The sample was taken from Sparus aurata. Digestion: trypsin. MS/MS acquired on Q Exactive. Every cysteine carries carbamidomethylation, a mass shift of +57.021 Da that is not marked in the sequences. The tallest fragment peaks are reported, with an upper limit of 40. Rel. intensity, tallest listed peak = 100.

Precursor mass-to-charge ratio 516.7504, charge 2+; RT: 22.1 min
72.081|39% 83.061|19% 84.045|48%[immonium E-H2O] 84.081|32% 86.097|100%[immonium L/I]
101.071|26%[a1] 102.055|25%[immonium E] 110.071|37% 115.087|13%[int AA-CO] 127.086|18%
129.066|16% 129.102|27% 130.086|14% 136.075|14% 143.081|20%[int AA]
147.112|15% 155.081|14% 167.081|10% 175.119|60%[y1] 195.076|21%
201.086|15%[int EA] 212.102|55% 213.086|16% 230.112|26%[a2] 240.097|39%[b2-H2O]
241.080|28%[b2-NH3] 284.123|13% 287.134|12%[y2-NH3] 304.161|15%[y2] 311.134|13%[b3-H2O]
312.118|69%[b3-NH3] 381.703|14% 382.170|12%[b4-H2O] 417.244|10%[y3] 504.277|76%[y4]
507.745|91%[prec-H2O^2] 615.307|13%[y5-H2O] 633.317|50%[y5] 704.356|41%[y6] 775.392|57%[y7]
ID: QEAAESLER
Conf.: 0.99
Mods: none | Monoisotopic mass: 1031.4884 Da | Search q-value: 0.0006 | Source protein: Selenoprotein L (selenol, A0A671V8T0) | Location: 32-40 | Organism: Sparus aurata